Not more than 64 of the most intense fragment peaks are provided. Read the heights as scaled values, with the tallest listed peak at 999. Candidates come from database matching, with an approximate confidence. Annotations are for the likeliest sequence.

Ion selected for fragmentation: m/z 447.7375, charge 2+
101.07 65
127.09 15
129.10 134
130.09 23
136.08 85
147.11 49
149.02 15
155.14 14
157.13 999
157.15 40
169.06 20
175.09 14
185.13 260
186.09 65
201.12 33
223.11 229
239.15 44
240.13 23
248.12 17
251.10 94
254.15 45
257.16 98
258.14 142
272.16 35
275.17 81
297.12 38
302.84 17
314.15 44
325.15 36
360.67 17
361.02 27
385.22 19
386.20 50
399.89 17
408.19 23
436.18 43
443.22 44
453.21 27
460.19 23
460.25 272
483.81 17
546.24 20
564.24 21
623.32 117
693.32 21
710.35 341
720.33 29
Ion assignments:
147.11 → y1+ +K
275.17 → y2+ +Q
460.25 → y4+ +GQ
623.32 → y5+ +Y
710.35 → y6+ +S
185.13 → b2+ +AL
272.16 → b3+ +S
129.10 → y1-H2O+
130.09 → y1-NH3+
257.16 → y2-H2O+
258.14 → y2-NH3+
385.22 → y3-H2O+
386.20 → y3-NH3+
443.22 → y4-NH3+
693.32 → y6-NH3+
254.15 → b3-H2O+
157.13 → a2+
186.09 → int(GQ)
201.12 → int(LS)
223.11 → int(SY-CO)
251.10 → int(SY)
314.15 → int(GQQ)
101.07 → immonium Q
136.08 → immonium Y
Best hit: ALSYGQQK
Probability correct: 99%
Modified residues: none; Monoisotopic mass: 893.4607 Da; Precursor mass error: -0.3 ppm; Organism: Salmo salar; Order not fixed by the main ion series: A1-L2, G5-Q6

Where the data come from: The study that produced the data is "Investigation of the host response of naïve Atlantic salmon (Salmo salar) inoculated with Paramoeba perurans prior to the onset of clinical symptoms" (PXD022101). The material is from Salmo salar. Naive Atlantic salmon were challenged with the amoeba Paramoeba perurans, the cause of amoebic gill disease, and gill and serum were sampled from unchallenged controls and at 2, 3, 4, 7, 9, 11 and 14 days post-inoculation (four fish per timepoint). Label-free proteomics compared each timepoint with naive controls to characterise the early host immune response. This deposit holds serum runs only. Recorded for this sample: material: blood serum. Proteins were digested with trypsin. Instrument: Q Exactive, HCD.